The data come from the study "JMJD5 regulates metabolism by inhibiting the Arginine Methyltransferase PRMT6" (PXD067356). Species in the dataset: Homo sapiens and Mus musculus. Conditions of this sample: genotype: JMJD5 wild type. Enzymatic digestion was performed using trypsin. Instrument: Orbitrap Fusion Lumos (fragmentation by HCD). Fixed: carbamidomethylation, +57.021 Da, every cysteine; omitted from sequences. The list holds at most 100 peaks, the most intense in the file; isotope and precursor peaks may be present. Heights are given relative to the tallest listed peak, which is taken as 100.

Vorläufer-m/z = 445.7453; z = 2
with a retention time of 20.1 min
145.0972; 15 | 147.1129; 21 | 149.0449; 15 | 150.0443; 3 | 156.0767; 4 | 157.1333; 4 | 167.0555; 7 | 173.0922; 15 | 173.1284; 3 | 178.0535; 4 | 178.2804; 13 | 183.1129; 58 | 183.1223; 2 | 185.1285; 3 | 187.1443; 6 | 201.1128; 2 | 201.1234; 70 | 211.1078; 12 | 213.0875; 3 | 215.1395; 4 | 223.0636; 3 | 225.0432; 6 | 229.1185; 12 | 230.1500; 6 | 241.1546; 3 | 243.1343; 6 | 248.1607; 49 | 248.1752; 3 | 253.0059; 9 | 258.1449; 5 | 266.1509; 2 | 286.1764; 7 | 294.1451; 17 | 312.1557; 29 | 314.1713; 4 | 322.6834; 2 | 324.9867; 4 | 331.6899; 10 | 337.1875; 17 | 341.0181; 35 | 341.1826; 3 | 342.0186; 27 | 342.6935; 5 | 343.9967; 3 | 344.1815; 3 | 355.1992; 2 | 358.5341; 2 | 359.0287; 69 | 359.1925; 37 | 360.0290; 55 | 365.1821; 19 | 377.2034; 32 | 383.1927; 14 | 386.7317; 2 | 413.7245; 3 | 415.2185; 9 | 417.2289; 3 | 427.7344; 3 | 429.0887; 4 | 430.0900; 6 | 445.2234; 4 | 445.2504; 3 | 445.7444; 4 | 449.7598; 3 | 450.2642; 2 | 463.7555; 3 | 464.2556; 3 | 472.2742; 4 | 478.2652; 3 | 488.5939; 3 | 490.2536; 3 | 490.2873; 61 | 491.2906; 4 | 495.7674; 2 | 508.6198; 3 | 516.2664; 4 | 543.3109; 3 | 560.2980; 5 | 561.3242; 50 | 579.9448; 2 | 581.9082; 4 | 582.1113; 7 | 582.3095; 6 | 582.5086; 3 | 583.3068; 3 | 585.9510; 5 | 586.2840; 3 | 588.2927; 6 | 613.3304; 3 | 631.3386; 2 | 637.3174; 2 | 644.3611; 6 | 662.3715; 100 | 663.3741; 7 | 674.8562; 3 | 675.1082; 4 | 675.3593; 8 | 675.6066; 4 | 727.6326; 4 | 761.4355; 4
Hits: {"EVTAIETK": "very strong"}
Mods: none
Elemental formula: C38H67N9O15
Precursor mass error: +0.4 ppm
Intensity explained: 53%
Backbone bonds with an ion: 7 of 7
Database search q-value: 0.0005
Observed mass: 889.476 Da
Order taken from the database: none
Explained peaks:
  662.3715 y6
  201.1234 a2
  490.2873 y4
  561.3242 y5
  248.1607 y2
  359.1925 y3-H2O
  377.2034 y3
  312.1557 b3-H2O
  147.1129 y1
  173.0922 int(TA)
  145.0972 int(TA-CO)
  383.1927 b4-H2O
  211.1078 b2-H2O
  229.1185 b2
  331.6899 y6(2+)
  415.2185 int(TAIE)
  663.3741 y6 13C
  286.1764 int(TAI)
  644.3611 y6-H2O
  230.1500 y2-H2O
  243.1343 int(IE)
  445.7444 prec(2+)
  761.4355 y7
  157.1333 int(AI-CO)
  491.2906 y4 13C
  215.1395 int(IE-CO)
  472.2742 y4-H2O
  314.1713 int(AIE)
  344.1815 int(IET)
  185.1285 int(AI)
  543.3109 y5-H2O
  322.6834 y6-H2O(2+)